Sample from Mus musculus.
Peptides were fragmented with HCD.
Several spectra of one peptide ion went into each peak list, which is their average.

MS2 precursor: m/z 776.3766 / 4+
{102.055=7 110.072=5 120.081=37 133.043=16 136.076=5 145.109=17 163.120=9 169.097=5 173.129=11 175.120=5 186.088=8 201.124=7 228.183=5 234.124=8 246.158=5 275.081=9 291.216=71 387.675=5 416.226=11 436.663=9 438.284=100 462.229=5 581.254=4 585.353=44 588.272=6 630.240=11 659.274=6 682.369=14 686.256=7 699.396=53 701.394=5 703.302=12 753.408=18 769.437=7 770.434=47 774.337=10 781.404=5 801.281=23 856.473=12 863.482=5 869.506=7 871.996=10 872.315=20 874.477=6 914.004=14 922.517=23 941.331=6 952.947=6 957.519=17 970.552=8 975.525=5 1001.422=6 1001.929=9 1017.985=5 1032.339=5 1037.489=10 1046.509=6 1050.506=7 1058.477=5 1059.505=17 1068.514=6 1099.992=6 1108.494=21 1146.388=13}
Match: [iTRAQ4plex]-TTS[Phospho]GDDAC[Carbamidomethyl]NLTSFRPATLTVANFFK[iTRAQ4plex] (weak); or [iTRAQ4plex]-TT[Phospho]SGDDAC[Carbamidomethyl]NLTSFRPATLTVANFFK[iTRAQ4plex] (weak)
Peak assignments (first sequence): y2 438.284; y1 291.216; y4 699.396; y5 770.434; y3 585.353; F immonium 120.081; b6 801.281; y15++ 922.517; b19-H2O++ 1108.494; b7 872.315; y5-NH3 753.408; cleaved tag 145.109; C(cam) immonium 133.043; y4-NH3 682.369; y15-NH3++ 914.004; b9 1146.388; b6-H3PO4 703.302; internal TV-CO 173.129; b3-H3PO4 416.226; b7-H3PO4 774.337; y14++ 871.996; b17-NH3++ 1001.929; internal C[Carbamidomethyl]N 275.081; internal AN 186.088; y7 970.552; y6 869.506; internal TV 201.124; b5 686.256; b19-H3PO4++ 1068.514; b17-H2O++ 1001.422; b5-H3PO4 588.272; b18-H3PO4++ 1017.985; b1 246.158; internal PA 169.097; y14-NH3++ 863.482